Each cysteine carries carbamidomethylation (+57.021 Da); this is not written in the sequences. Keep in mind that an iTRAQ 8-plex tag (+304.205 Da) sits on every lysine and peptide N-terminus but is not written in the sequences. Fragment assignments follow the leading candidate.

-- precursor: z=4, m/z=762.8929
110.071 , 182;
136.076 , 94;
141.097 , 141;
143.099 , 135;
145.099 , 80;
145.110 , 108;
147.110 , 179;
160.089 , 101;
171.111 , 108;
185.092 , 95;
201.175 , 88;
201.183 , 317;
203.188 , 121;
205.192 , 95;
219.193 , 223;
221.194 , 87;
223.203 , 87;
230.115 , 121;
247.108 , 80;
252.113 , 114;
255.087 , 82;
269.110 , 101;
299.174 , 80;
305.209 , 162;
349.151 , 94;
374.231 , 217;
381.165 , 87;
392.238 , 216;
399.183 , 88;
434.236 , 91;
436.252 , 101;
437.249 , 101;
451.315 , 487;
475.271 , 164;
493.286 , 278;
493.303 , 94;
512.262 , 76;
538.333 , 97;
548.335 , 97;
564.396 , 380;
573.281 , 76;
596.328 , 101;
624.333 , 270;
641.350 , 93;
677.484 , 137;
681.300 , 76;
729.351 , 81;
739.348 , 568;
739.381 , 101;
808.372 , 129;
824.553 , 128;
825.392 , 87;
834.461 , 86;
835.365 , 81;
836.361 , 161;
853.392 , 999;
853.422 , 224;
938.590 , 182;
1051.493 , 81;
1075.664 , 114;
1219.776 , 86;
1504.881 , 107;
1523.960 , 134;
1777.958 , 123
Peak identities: 110.071 is immonium H; 136.076 is immonium Y; 305.209 is whole tag; 349.151 is internal YAN; 392.238 is b1; 451.315 is y1; 475.271 is b2-18; 493.286 is b2; 538.333 is y6(2+); 564.396 is y2; 596.328 is a3; 624.333 is b3; 677.484 is y3; 739.348 is b4; 824.553 is y4; 834.461 is y11(2+); 836.361 is b5-17; 853.392 is b5; 938.590 is y5; 1051.493 is b7; 1075.664 is y6; 1504.881 is y10
Proposed sequence: STMDNPTTTQYANLMHNFILK (near certain, 99%)
Mods: only the fixed ones
Calculated mass: 3047.5670 Da
Precursor error: -8.0 ppm
Intensity explained: 52%
Bonds covered: 14 of 20

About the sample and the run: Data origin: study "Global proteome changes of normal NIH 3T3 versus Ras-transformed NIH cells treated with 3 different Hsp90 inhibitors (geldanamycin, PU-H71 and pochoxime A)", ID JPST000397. This sample is of Mus musculus origin. Sample details: material: cultured fibroblast cells; time: 24 h treatment; medium: DMEM with 10% fetal bovine serum; mixed in run: normal NIH-3T3 and Ras-transformed NIH-3T3 cells treated with vehicle (DMSO), geldanamycin, PU-H71 or pochoxime A. Proteolytic enzyme: trypsin. The mass spectrometer used for acquisition was TripleTOF 5600.